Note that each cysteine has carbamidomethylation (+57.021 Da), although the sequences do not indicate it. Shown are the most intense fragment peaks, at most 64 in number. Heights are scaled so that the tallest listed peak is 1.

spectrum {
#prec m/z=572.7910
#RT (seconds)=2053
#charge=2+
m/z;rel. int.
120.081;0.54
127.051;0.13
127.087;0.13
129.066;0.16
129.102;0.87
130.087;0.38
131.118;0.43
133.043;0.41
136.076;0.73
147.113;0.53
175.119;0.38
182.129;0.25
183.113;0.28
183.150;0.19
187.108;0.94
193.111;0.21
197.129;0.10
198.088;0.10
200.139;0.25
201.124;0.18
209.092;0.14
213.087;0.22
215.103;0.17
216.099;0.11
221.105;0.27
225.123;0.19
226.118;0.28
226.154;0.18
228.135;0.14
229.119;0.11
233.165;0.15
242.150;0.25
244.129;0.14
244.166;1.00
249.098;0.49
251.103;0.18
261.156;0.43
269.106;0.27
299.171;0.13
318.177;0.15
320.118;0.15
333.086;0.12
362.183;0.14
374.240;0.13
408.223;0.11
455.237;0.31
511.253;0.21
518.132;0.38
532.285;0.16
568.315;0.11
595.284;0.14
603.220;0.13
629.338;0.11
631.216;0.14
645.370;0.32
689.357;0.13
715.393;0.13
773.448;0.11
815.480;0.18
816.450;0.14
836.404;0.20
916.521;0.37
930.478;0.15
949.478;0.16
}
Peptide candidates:
  DVNTFIHGNK	firm, 99%
Chemical formula: C50H77N15O16
Precursor mass error: +0.2 ppm
Matched intensity: 30%
Bond coverage: 7 of 9
From protein: Angiogenin (Ang, P21570)
Taxon: Mus musculus
Residues the ladder does not order: D1-V2, N3-T4
Peaks accounted for: 187.108 = a_2 | 129.102 = y_1-18 | 120.081 = imm(F) | 147.113 = y_1 | 261.156 = y_2 | 130.087 = y_1-17 | 455.237 = y_4 | 215.103 = b_2 | 930.478 = y_8 | 318.177 = y_3 | 244.129 = y_2-17 | 715.393 = y_6 | 568.315 = y_5

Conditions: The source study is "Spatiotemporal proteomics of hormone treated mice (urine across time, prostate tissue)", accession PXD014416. The sample was sourced from Mus musculus. Recorded for this sample: material: prostate; treatment: untreated; time: 8 weeks. Digestion protease: trypsin. Instrument used: Q Exactive. Fragmentation used: HCD.